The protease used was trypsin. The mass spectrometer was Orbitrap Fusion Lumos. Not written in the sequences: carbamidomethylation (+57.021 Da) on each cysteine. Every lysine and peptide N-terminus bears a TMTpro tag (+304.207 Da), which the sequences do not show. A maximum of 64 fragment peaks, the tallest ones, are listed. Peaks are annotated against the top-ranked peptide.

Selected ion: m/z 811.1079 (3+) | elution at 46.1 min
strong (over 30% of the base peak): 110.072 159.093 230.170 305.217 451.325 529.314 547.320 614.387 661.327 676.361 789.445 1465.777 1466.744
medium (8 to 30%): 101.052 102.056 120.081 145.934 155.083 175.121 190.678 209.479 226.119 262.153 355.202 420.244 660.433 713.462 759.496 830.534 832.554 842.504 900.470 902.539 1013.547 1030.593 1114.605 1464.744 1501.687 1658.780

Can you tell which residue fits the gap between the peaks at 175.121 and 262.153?
The separation is 87.032, consistent with serine (S) at residue mass 87.032.

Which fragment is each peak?
y1 +R 175.121; y2 +S 262.153; y5 +GPI 529.314; y8 +QQD 900.470; y9 +I 1013.547; y10 +T 1114.605; b2 +NQ 547.320; b3 +E 676.361; b4 +I 789.445; b5 +L 902.539; b6 +Q 1030.593; GPIS internal 355.202; imm. E 102.056; imm. W 159.093; intact tag 305.217

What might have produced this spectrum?
NQEILQTWTIQQDGPISR
Confidence in the match: 0.99

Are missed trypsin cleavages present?
Zero.